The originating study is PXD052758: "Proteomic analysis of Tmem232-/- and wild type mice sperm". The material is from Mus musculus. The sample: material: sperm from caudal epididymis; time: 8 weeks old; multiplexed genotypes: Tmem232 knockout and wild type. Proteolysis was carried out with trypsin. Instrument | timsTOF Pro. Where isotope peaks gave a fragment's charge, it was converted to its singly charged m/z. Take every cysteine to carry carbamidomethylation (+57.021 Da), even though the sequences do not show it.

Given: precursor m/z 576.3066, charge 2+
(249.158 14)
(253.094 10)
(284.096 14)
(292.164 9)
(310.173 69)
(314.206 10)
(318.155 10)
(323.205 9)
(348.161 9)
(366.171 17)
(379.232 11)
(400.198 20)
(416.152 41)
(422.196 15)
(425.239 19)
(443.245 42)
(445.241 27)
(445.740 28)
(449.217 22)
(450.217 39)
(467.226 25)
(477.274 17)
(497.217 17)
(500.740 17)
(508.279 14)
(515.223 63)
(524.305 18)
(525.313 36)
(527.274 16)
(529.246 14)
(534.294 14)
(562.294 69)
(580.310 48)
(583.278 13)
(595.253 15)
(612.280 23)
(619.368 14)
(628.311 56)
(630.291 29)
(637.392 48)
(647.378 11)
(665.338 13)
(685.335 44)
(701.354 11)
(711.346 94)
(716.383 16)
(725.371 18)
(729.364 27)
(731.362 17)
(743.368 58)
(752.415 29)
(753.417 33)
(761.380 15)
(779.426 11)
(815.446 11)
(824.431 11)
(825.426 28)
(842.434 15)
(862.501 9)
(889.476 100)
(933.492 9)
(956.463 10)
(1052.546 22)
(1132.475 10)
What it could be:
1. VYHDITLYK [very strong, 99%]
Modified residues: none; Elemental formula: C55H82N12O15; Bonds covered: 7 of 8; Protein's organism: Mus musculus; Residues the ladder does not order: Y8-K9
Peak labels:
y2-H2O 292.164
y2 310.173
b3 400.198
y7 2+ 445.241
y7 2+ isotope 445.740
int HDIT 467.226
b4-H2O 497.217
b4 515.223
y4 524.305
b5 628.311
y5 637.392
b6-H2O 711.346
b6 729.364
y6 752.415
b7-H2O 824.431
b7 842.434
y7 889.476
y8 1052.546